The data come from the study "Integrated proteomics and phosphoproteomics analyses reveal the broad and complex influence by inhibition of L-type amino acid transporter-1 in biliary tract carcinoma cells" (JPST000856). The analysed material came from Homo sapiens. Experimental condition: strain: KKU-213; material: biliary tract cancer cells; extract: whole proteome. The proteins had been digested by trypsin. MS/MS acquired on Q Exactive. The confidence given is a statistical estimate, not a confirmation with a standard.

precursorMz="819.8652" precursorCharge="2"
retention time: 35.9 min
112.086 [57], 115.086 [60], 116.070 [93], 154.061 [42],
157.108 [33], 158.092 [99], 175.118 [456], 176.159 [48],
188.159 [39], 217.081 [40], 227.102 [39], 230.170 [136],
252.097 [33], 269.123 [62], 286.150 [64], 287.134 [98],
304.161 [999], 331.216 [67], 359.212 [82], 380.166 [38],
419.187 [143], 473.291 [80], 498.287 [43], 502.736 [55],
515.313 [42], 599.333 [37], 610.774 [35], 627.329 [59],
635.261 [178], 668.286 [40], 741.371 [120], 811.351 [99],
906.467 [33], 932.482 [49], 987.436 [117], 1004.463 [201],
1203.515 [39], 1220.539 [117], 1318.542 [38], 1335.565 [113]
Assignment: [TMT6plex]-ERENMDTDDER
Confidence: 99%
Other possibilities: none close
PTMs: a TMT 6/10/11-plex tag on the N-terminus; Elemental formula: C60[13C]4H104N19[15N]O28S; Precursor error: +0.3 ppm; Protein: 60S ribosomal export protein NMD3 (NMD3, Q96D46); Position in protein: 427-437; Protein's organism: Homo sapiens; Precursor neutral mass: 1637.716 Da; Order taken from the database: E3-D6, T7-D8
Annotated peaks:
  112.086 immonium R-NH3
  157.108 y1-H2O
  158.092 y1-NH3
  175.118 y1
  217.081 internal DT
  230.170 whole tag
  286.150 y2-H2O
  287.134 y2-NH3
  304.161 y2
  331.216 a1
  359.212 b1
  419.187 y3
  498.287 b2-NH3
  502.736 b6++
  515.313 b2
  610.774 b8++
  627.329 b3-NH3
  635.261 y5
  668.286 b9++
  741.371 b4-NH3
  811.351 precursor-NH3++
  987.436 b6-NH3
  1004.463 b6
  1203.515 b8-NH3
  1220.539 b8
  1318.542 b9-NH3
  1335.565 b9